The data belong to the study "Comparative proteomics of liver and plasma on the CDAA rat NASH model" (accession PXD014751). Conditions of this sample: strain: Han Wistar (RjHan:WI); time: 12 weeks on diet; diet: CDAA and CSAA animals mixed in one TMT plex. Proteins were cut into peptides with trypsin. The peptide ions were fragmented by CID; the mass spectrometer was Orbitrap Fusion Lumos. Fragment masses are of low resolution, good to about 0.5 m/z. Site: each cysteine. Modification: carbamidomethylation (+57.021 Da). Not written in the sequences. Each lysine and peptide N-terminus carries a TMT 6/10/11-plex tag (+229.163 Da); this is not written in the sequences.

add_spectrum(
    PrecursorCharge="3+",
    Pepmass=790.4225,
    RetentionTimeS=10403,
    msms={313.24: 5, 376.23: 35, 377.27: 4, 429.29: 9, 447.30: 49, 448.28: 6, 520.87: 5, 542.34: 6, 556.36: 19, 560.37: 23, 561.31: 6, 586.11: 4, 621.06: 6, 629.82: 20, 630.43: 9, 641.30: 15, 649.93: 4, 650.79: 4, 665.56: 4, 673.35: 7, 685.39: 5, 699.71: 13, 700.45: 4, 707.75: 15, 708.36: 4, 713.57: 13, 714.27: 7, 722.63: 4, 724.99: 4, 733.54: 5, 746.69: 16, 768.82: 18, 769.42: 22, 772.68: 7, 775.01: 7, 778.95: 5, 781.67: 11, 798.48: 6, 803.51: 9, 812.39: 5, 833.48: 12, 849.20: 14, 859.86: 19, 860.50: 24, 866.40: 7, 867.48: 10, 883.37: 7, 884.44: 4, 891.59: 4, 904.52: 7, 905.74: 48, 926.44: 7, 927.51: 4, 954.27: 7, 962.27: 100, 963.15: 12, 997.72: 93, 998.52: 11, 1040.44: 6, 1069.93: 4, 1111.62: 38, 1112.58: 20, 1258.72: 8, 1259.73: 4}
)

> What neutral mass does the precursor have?
Taking the proton mass 1.00728 off the m/z and then multiplying by 3 gives 2368.246 Da.

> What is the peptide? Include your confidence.
YYEIQNAPEQACLLAK
Assignment confidence: almost certain
Alternative assignments: none found

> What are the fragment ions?
y1 (376.23) | y1 isotope (377.27) | y2-18 (429.29) | y2 (447.30) | y2 isotope (448.28) | y3-18 (542.34) | b2 (556.36) | y3 (560.37) | y3 isotope (561.31) | y9^2+ (629.82) | y10^2+ (665.56) | y4 (673.35) | b3 (685.39) | y11-18^2+ (713.57) | b10^2+ (733.54) | b11^2+ (768.82) | b4 (798.48) | y5 (833.48) | b12^2+ (849.20) | y6 (904.52) | b13^2+ (905.74) | b5 (926.44) | b5 isotope (927.51) | b14^2+ (962.27) | b15^2+ (997.72) | b6 (1040.44) | b7 (1111.62) | b7 isotope (1112.58) | y9 (1258.72) | y9 isotope (1259.73)

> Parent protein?
14-3-3 protein eta (Ywhah, P68511), residues 183 to 198.

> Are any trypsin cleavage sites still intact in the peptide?
Zero.

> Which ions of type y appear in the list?
y1, y2, y3, y4, y5, y6, y9 and y10.

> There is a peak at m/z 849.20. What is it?
mz=849.20; ion=b12^2+; description=the first 12 residues (YYEIQNAPEQAC), charge 2+